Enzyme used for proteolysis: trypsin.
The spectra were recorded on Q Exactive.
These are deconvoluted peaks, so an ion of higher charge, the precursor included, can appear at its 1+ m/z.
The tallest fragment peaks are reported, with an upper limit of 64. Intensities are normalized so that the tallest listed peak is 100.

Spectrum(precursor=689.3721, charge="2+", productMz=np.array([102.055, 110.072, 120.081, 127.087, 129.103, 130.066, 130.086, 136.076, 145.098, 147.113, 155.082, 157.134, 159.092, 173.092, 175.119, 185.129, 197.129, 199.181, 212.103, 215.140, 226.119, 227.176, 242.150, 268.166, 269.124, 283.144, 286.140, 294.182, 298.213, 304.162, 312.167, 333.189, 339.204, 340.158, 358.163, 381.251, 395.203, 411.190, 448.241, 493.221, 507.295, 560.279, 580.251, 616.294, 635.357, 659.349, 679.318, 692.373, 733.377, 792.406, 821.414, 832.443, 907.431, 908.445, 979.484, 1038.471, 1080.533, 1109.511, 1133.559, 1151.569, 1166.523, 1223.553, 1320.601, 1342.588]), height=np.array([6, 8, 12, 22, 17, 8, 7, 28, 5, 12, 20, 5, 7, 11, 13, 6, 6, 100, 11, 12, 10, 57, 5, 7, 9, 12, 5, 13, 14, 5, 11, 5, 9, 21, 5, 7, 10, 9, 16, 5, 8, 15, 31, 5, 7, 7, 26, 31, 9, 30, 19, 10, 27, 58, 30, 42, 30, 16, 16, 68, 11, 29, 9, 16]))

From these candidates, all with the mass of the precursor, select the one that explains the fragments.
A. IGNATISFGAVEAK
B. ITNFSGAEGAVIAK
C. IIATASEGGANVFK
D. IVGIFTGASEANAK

Best fit: C
Matched b and y ions by option: 1 for A, 2 for B, 12 for C and 1 for D.

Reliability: 99%
Ion assignments: 147.113 [y1], 294.182 [y2], 507.295 [y4], 635.357 [y6], 692.373 [y7], 821.414 [y8], 908.445 [y9], 979.484 [y10], 1080.533 [y11], 1151.569 [y12], 227.176 [b2], 298.213 [b3], 129.103 [y1-H2O], 130.086 [y1-NH3], 1133.559 [y12-H2O], 381.251 [b4-H2O], 199.181 [a2], 145.098 [AT-CO internal], 155.082 [AT-H2O internal], 157.134 [IA-CO internal], 173.092 [AT internal], 185.129 [IA internal], 102.055 [imm E], 120.081 [imm F]